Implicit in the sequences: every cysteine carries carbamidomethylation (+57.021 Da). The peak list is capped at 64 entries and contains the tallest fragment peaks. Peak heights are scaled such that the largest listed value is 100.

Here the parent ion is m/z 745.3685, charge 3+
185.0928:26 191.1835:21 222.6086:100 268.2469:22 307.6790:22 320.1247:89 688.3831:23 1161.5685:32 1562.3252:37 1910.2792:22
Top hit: DGFIAVQNDLGGPDFLNQWK
Estimated probability: 60%
Precursor neutral mass: 2233.084 Da
Interpreted peaks:
- 320.1247: b3
- 688.3831: y5
- 1161.5685: y10

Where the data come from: This sample is of Sordaria macrospora origin. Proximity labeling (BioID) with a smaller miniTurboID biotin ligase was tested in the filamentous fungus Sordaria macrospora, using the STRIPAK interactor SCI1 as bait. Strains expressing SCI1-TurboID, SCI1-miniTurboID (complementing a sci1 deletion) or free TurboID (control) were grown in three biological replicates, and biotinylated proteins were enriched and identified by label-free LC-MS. The sample: material: mycelium, biotin affinity-enriched proteins; medium: Biomalt maize medium. The proteins underwent trypsin digestion. The instrument used was Q Exactive HF. Fragment m/z values are singly charged equivalents where a charge could be assigned, and as recorded otherwise.